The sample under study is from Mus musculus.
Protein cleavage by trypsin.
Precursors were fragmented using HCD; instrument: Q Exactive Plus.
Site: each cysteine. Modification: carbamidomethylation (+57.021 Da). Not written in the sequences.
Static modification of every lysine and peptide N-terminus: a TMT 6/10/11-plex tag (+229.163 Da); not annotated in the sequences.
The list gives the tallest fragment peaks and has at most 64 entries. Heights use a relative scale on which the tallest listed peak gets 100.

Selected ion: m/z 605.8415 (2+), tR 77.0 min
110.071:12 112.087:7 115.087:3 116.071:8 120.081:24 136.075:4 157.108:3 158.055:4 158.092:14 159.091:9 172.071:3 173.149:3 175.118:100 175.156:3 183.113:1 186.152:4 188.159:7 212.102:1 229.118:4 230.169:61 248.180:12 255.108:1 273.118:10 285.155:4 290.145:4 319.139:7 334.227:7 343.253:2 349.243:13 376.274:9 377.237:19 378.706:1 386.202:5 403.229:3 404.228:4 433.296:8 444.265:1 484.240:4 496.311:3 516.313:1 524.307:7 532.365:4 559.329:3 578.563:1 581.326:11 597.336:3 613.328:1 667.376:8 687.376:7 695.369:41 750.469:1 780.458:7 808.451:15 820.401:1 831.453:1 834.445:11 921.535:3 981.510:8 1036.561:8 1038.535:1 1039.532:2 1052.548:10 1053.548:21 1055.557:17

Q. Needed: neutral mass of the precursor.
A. From (m/z − 1.00728) × 2 we get 1209.668 Da.

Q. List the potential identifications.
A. FFGNILDR
Confidence: 99%

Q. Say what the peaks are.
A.
| m/z | ion |
|---|---|
| 112.087 | immonium R-NH3 |
| 120.081 | immonium F |
| 157.108 | y1-H2O |
| 158.092 | y1-NH3 |
| 172.071 | int GN |
| 175.118 | y1 |
| 229.118 | int LD |
| 230.169 | intact tag |
| 273.118 | y2-NH3 |
| 285.155 | int GNI |
| 290.145 | y2 |
| 319.139 | int FGN |
| 349.243 | a1 |
| 377.237 | b1 |
| 386.202 | y3-NH3 |
| 403.229 | y3 |
| 496.311 | a2 |
| 516.313 | y4 |
| 524.307 | b2 |
| 581.326 | b3 |
| 613.328 | y5-NH3 |
| 667.376 | a4 |
| 687.376 | y6 |
| 695.369 | b4 |
| 780.458 | a5 |
| 808.451 | b5 |
| 834.445 | y7 |
| 921.535 | b6 |
| 1036.561 | b7 |

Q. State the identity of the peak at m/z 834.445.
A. The peak at m/z 834.445 belongs to y7, i.e. the last 7 residues (FGNILDR), charge 1+.

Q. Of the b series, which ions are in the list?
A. b1, b2, b3, b4, b5, b6 and b7.

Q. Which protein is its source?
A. DNA (cytosine-5)-methyltransferase 1 (Dnmt1, P13864), residues 1567 to 1574.